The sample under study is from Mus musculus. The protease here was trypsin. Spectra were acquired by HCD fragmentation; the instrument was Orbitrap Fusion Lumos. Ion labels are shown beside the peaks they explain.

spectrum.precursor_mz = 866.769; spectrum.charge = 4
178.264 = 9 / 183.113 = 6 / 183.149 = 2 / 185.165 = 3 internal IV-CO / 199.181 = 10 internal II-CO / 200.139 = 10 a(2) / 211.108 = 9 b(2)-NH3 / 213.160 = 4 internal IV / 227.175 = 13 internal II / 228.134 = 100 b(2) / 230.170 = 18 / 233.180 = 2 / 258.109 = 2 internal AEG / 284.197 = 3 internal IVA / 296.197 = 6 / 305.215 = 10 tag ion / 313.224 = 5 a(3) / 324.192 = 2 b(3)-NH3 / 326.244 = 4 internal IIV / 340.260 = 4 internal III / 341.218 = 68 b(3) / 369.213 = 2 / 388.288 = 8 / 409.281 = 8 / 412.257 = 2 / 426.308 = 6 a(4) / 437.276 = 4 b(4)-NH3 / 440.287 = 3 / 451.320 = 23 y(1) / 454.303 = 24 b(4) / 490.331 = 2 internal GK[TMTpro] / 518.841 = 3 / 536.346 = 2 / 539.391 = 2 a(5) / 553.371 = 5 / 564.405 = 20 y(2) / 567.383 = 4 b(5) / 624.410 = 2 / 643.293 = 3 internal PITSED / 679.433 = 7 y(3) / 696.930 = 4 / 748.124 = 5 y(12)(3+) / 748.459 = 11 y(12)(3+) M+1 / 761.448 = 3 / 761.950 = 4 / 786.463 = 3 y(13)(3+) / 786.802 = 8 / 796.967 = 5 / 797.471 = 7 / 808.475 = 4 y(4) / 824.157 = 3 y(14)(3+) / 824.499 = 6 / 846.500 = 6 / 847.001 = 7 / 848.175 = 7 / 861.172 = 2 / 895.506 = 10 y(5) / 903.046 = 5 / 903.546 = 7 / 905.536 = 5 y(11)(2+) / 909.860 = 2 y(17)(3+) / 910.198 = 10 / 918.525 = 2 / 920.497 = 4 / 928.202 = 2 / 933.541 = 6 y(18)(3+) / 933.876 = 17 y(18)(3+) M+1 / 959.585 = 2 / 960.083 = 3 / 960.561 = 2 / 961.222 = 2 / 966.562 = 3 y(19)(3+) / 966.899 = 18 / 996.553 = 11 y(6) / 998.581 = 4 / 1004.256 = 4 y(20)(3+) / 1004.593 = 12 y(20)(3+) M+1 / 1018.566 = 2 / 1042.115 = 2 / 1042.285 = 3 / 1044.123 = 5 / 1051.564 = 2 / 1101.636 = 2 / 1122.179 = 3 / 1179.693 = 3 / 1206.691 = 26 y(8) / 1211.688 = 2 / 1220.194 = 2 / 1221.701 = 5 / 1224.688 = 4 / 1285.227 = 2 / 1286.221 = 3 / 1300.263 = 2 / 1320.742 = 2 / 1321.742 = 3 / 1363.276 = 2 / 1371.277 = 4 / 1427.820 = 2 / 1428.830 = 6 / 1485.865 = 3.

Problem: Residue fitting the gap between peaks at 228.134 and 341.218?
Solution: The difference is 113.084, which corresponds to leucine or isoleucine (L/I), residue mass 113.084.

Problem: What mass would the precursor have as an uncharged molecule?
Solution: It is 3463.047 Da, since (m/z − 1.00728) × 4 gives that value.

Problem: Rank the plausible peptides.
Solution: {"LNIIIVAEGAIDK[TMTpro]NGK[TMTpro]PITSEDIK[TMTpro]": "confident"}

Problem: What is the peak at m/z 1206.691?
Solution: The peak at m/z 1206.691 is assigned to y(8), which represents the last 8 residues (PITSEDIK), charge 1+.

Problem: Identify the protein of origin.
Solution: ATP-dependent 6-phosphofructokinase, muscle type (Pfkm, P47857), residues 257 to 280.

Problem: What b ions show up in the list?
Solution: b2, b3, b4 and b5.

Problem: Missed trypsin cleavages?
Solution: The sequence shows 1: after K13.